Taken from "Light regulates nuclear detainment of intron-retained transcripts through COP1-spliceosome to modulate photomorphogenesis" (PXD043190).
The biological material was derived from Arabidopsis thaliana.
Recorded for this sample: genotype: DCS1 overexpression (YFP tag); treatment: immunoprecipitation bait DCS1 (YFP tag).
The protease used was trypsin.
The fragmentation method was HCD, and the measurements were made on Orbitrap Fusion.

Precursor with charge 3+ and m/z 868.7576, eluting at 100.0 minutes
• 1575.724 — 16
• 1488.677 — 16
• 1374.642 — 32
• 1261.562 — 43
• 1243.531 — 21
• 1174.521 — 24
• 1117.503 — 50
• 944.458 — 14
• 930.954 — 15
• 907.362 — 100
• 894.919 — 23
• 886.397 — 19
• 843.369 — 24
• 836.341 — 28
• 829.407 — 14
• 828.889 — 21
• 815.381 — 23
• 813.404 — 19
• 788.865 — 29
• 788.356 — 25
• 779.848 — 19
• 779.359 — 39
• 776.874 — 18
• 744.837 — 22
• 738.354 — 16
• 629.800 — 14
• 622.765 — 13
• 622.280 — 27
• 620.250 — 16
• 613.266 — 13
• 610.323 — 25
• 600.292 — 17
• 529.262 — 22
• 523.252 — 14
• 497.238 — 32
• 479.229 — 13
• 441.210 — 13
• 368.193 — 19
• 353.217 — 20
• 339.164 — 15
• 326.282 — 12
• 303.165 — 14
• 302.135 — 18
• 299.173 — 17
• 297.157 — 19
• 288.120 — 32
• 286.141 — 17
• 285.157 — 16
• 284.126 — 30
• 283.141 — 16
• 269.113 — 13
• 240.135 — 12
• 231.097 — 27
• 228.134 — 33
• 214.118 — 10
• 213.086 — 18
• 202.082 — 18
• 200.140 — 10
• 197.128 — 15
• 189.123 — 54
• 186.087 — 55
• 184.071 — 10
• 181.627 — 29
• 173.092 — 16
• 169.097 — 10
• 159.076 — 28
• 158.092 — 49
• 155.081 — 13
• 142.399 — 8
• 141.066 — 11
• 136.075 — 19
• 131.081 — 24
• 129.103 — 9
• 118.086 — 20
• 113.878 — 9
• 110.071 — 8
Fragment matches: y1 +V 118.09, y2 +A 189.12, y3 +N 303.17, b2 +SA 159.08, b3 +E 288.12, b8 907.36, b10 +PL 1117.50, b11 +G 1174.52, b12 +S 1261.56, b13 +L 1374.64, b14 +N 1488.68, b14^2 744.84, b15 +S 1575.72, b15^2 788.36, b18^2 +VGG 894.92, b19^2 +V 944.46, y3-H2O 285.16, y3-NH3 286.14, b2-H2O 141.07, b8-CH4SO 843.37, b12-H2O 1243.53, b12-H2O^2 622.28, b15-H2O^2 779.36, b15-NH3^2 779.85, b16-H2O^2 828.89, b18-NH3^2 886.40, a2 131.08, int AT-H2O 155.08, int NA-CO 158.09, int AP 169.10, int AT 173.09, int NS-H2O 184.07, int NA 186.09, int LN-CO 200.14, int NS 202.08, int TE-H2O 213.09, int VGG 214.12, int LN 228.13, int TE 231.10, int ATE-H2O 284.13, int INA 299.17, int ATE 302.14, immonium H 110.07, immonium Y 136.08, b15^2 13C 788.87
Possible peptides:
- SAEYM[Oxidation]THAPLGSLNSVGGVATEINAV - 95%
Elemental formula: C111H178N30O40S
Monoisotopic mass: 2603.2537 Da
Precursor error: -1.1 ppm
Matched intensity: 69%
Backbone bonds with an ion: 14 of 25
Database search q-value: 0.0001
Protein: Photosystem II CP43 reaction center protein (psbC, P56778)
Residues: 392-417
Species: Arabidopsis thaliana
Neutral mass: 2603.251 Da
Specificity: one end was not made by the enzyme
Order not fixed by the main ion series: S1-A2, Y4-A8, P9-L10, V16-G18, A20-I23